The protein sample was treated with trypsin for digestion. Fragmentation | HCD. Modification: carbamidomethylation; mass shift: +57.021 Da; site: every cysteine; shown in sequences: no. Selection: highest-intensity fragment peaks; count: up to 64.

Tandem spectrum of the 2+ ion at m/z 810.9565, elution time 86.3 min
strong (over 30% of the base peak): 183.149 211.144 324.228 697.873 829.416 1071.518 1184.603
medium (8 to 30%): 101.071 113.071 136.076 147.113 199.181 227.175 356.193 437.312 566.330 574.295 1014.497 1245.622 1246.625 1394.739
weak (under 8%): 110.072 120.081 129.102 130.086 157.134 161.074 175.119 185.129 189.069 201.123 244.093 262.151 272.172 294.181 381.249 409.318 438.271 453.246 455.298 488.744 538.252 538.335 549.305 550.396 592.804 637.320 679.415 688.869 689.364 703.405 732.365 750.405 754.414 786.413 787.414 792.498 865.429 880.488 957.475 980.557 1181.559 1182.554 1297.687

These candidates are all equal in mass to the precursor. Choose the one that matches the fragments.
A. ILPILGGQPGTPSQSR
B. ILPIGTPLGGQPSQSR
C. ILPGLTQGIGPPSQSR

A
The matched b and y ions number 19 for A, 12 for B and 10 for C.

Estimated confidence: high
Peak identities:
imm Q	101.071
y1	175.119
int(LP-CO)	183.149
a2	199.181
int(LP)	211.144
b2	227.175
y2	262.151
b3	324.228
int(LGGQ)	356.193
int(PILG)	381.249
a4	409.318
b4	437.312
int(PILGG)	438.271
b5	550.396
int(PILGGQ)	566.330
y5	574.295
y12^2+	592.804
y14-H2O^2+	688.869
y14-NH3^2+	689.364
y14^2+	697.873
y7	732.365
y15^2+	754.414
b8	792.498
y8	829.416
y9	957.475
y10	1014.497
y11	1071.518
y12	1184.603
y13	1297.687
y14	1394.739